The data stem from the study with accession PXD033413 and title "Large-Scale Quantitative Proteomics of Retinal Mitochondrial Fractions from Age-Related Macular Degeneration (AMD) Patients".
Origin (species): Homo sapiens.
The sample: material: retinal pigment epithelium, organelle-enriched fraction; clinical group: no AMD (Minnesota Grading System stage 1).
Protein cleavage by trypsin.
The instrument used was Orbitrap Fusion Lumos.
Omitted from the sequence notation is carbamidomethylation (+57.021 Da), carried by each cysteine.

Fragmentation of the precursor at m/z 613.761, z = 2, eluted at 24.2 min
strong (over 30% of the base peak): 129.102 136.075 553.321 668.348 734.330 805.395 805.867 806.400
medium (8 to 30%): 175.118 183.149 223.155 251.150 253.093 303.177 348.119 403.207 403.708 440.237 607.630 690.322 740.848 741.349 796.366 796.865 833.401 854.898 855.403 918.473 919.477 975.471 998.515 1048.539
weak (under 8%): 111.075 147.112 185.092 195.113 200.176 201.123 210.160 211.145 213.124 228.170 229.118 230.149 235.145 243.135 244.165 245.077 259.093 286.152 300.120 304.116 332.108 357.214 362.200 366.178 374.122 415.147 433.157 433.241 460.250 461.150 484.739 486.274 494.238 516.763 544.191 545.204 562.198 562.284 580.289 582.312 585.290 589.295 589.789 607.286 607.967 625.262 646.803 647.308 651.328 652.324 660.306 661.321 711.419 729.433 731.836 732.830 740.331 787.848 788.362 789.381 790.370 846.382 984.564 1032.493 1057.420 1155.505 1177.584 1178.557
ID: unknown